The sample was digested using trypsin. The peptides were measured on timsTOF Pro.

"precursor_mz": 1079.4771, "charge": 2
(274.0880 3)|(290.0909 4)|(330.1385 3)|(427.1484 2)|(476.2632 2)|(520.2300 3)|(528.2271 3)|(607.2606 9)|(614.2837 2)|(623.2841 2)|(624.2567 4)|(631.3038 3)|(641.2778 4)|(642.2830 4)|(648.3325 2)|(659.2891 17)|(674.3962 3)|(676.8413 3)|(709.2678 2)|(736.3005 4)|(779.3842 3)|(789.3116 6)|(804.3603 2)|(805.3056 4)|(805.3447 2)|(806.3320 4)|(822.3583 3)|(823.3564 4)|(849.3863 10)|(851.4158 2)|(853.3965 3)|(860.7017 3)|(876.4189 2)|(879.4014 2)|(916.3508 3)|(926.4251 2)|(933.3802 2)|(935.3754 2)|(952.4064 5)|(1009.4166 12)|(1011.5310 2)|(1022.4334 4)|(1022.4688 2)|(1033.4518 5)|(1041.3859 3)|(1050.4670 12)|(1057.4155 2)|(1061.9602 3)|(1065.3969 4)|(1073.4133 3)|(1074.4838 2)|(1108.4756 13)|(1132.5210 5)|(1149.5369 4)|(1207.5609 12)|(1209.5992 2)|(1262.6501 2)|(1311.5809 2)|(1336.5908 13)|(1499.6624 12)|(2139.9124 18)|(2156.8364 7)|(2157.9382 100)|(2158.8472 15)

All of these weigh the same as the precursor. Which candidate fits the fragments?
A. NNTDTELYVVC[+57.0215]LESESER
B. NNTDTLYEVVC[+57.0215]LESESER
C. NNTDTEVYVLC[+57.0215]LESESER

Answer B: NNTDTLYEVVC[+57.0215]LESESER.

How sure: confident
Annotation: {"520.2300": "y(4)", "607.2606": "y(5)", "736.3005": "y(6)", "849.3863": "y(7)", "1009.4166": "y(8)", "1108.4756": "y(9)", "1207.5609": "y(10)", "1336.5908": "y(11)", "1499.6624": "y(12)", "1022.4688": "y(17)^2", "330.1385": "b(3)", "659.2891": "b(6)", "822.3583": "b(7)", "1050.4670": "b(9)", "1149.5369": "b(10)", "427.1484": "b(4)-H2O", "641.2778": "b(6)-H2O", "642.2830": "b(6)-NH3", "804.3603": "b(7)-H2O", "805.3447": "b(7)-NH3", "933.3802": "b(8)-H2O", "1033.4518": "b(9)-NH3", "1132.5210": "b(10)-NH3", "631.3038": "a(6)", "2157.9382": "prec"}